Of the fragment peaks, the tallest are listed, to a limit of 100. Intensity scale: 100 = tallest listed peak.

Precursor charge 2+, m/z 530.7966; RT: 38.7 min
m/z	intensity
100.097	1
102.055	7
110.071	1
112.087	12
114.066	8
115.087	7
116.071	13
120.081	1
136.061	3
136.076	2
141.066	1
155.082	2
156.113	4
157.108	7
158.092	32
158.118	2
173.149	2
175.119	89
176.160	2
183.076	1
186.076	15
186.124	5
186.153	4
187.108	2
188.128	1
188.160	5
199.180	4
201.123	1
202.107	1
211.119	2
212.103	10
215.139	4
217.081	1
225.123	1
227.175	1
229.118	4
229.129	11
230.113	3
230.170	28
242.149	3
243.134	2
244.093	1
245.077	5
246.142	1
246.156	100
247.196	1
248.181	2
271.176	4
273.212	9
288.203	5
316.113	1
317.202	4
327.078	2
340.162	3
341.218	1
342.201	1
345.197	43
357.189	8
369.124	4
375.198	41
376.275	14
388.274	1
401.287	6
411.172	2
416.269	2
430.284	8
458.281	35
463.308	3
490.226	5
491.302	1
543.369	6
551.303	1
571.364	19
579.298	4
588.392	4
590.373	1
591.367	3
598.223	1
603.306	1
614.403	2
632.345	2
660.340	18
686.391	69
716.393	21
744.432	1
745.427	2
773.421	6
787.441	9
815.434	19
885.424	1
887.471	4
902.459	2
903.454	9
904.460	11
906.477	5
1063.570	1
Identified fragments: y1 at 175.119, y2 at 246.156, y3 at 375.198, y4 at 490.226, y5 at 603.306, y6 at 716.393, b1 at 345.197, b2 at 458.281, b3 at 571.364, b4 at 686.391, b5 at 815.434, y1-H2O at 157.108, y1-NH3 at 158.092, y2-NH3 at 229.129, y3-H2O at 357.189, a1 at 317.202, a2 at 430.284, a3 at 543.369, a5 at 787.441, LL-CO internal at 199.180, LD-CO internal at 201.123, DE-CO internal at 217.081, LL internal at 227.175, LD internal at 229.118, DE internal at 245.077, DEA internal at 316.113, LLD internal at 342.201, E immonium at 102.055, R-NH3 immonium at 112.087, intact tag at 230.170
Leading candidate: [TMT6plex]-DLLDEAR, 0.99
Modified residues: a TMT 6/10/11-plex tag on the N-terminus
Formula: C42[13C]4H78N11[15N]O16
Error: +2.2 ppm
Matched intensity: 70%
Cleavages seen: 6 of 6
From protein: Kelch-like protein 8 (Klhl8, P59280)
Protein's organism: Mus musculus
Order not shown by the fragments: none

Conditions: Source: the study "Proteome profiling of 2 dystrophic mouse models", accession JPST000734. Source organism: Mus musculus. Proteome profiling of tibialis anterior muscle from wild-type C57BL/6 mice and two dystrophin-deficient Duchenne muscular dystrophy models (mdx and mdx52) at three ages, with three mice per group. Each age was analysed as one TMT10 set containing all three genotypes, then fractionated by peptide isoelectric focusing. The sample: strain: C57BL/6 background; material: tibialis anterior muscle; health: mixed: healthy and Duchenne muscular dystrophy models; time: 16 weeks of age; multiplexed genotypes: wild type, mdx, mdx52 (3 mice each); fraction: IEF fraction 12. enzyme=trypsin. Instrument = Q Exactive; fragmentation = HCD.